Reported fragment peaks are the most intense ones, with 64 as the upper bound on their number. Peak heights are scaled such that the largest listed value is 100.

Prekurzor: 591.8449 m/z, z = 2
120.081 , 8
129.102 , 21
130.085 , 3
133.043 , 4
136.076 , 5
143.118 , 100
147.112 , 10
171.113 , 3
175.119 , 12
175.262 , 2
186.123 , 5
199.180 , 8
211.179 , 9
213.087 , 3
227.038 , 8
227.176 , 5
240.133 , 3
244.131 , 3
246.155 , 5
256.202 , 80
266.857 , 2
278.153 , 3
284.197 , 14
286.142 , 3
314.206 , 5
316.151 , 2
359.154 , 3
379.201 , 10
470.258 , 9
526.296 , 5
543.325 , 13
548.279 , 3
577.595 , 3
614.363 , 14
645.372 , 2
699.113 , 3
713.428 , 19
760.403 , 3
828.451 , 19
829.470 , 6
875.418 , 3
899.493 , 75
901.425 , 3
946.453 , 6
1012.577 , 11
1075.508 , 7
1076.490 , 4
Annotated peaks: 143.12 -> a1 | 171.11 -> b1 | 175.12 -> y1 | 256.20 -> a2 | 284.20 -> b2 | 286.14 -> int(ADV) | 470.26 -> b4 | 526.30 -> y5-NH3 | 543.33 -> y5 | 614.36 -> y6 | 713.43 -> y7 | 828.45 -> y8 | 899.49 -> y9 | 1012.58 -> y10
Sequence: [+57.0215]-LIADVAPSAIR [probable, 85%]; else something else [unlikely, 15%]
Formula: C52H91N15O16
Error: -1.3 ppm
Intensity explained: 69%
Cleavages seen: 7 of 10
Source protein: Flap endonuclease 1 (FEN1, P39748)

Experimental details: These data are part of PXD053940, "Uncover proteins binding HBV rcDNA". Sample organism: Homo sapiens. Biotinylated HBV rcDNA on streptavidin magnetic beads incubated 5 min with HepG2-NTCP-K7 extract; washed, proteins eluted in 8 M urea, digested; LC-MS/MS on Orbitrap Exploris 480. Recorded for this sample: strain: HepG2-NTCP-K7; material: cell extract; time: 5 min; extract: streptavidin bead pull-down, urea elution. Proteins were subjected to digestion with trypsin. Mass spectrometer: Orbitrap Exploris 480. Fragmentation method: HCD.